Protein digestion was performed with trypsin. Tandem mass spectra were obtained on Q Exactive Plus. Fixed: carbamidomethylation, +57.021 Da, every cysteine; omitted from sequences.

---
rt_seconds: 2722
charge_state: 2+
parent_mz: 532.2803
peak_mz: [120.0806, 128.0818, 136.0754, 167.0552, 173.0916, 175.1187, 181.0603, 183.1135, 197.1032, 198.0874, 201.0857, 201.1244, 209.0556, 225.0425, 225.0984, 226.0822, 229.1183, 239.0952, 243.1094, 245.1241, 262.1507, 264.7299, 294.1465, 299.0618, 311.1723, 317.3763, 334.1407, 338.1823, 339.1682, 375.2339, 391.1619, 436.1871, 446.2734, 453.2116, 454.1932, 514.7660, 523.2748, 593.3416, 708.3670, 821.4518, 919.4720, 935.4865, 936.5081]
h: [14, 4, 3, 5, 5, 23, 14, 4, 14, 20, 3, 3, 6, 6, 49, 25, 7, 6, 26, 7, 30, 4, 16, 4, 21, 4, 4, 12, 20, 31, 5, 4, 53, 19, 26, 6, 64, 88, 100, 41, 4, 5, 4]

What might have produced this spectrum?
QNIDFAISR
ID confidence: 99%
Not ruled out: -

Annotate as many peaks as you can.
immonium F at 120.08, y1 at 175.12, int(IS-H2O) at 183.11, int(IS) at 201.12, b2-H2O at 225.10, b2-NH3 at 226.08, int(ID) at 229.12, b2 at 243.11, y2-NH3 at 245.12, y2 at 262.15, int(DFA) at 334.14, b3-H2O at 338.18, b3-NH3 at 339.17, y3 at 375.23, y4 at 446.27, b4-H2O at 453.21, b4-NH3 at 454.19, precursor-H2O 2+ at 523.27, y5 at 593.34, y6 at 708.37, y7 at 821.45, y8 at 935.49